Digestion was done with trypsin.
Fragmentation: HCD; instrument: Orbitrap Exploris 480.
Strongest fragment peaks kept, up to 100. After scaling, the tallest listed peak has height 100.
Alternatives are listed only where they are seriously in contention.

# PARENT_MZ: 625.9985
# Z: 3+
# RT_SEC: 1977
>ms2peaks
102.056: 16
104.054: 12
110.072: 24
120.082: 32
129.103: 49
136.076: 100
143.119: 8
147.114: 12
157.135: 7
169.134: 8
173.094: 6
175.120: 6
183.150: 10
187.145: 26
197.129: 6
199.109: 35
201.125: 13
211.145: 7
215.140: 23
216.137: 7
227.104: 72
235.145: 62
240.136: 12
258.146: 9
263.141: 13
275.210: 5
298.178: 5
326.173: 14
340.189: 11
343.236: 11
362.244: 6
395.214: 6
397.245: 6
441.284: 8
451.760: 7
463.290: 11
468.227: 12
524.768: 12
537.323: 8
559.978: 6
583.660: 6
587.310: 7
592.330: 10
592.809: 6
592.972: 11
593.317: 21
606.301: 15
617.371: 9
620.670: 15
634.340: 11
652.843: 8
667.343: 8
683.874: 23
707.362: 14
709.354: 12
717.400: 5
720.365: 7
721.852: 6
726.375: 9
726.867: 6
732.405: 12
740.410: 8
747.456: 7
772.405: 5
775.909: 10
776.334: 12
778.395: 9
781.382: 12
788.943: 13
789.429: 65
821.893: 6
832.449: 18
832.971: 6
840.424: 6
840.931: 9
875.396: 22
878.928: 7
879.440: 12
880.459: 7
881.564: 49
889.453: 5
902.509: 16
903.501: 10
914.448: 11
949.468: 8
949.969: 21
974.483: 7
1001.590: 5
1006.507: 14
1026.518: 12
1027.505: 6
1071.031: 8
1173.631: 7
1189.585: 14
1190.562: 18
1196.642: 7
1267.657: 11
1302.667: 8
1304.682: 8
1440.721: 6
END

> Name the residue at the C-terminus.
It is arginine (R).

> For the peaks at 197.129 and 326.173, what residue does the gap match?
The match is glutamate (E): gap 129.044, residue mass 129.043.

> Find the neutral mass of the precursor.
Neutral mass = 3 × (m/z − 1.00728) = 1874.974 Da.

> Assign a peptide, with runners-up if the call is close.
{"VPEVFMGDVIGDLNSKR": "near certain"}

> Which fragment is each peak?
- 102.056: imm E
- 104.054: imm M
- 120.082: imm F
- 169.134: a2
- 175.120: y1
- 197.129: b2
- 298.178: a3
- 326.173: b3
- 395.214: y7++
- 451.760: y8++
- 587.310: y11++
- 592.972: y16+++
- 617.371: y5
- 652.843: y12++
- 726.375: y13++
- 732.405: y6
- 772.405: y7-NH3
- 775.909: y14++
- 789.429: y7
- 840.424: y15++
- 840.931: y15++ M+1
- 875.396: b8
- 880.459: y16-NH3++
- 902.509: y8
- 974.483: b9
- 1001.590: y9
- 1173.631: y11
- 1304.682: y12
Likely also present: VYPEIAANAMHLYFTADETSKK (4+), giving y1 147.114, b2 263.141, y2 275.210, y3 362.244, y4 463.290, y5 592.330, y6 707.362, y7 778.395, y9 1026.518, y10 1189.585, y11 1302.667